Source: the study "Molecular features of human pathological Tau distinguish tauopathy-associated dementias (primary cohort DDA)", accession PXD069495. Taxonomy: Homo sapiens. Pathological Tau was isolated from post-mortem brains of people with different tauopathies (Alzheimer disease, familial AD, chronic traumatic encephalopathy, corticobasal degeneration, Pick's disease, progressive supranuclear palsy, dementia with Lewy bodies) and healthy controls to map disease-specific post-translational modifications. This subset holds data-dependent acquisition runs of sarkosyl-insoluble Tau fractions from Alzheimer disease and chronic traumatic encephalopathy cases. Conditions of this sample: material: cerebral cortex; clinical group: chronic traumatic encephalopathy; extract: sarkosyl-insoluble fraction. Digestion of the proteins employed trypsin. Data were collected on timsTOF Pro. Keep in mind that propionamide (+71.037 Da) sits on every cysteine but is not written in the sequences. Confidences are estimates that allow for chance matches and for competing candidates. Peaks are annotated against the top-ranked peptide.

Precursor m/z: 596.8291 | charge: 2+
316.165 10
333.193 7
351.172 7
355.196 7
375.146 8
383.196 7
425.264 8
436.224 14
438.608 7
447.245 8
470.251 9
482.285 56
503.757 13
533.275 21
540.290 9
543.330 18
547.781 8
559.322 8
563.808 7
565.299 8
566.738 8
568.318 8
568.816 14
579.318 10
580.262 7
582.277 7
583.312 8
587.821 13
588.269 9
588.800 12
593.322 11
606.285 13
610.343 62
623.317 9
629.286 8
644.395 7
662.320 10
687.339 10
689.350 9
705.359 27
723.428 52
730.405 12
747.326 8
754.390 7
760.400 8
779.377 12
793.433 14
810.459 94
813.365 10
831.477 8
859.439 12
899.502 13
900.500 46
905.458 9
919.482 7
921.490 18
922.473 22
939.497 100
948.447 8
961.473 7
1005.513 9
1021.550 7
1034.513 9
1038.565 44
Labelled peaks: y3 +HLR 425.264, y4 +G 482.285, y5 +Q 610.343, y6 +L 723.428, y7 +S 810.459, y8 +E 939.497, y8^2 470.251, y9 +V 1038.565, y10^2 +P 568.318, b4 383.196, b6 +SL 583.312, b9 +QGH 905.458, y5-NH3 593.322, y7-NH3 793.433, y8-H2O 921.490, y8-NH3 922.473, y9-NH3 1021.550, b6-H2O 565.299, a4 355.196, precursor-H2O^2 587.821
Peptide: GPVESLQGHLR (confident)
Formula: C51H85N17O16
Theoretical neutral mass: 1191.6360 Da
Mass error: +6.4 ppm
Intensity explained: 54%
Cleavages seen: 9 of 10
Species: Homo sapiens
Measured neutral mass: 1191.644 Da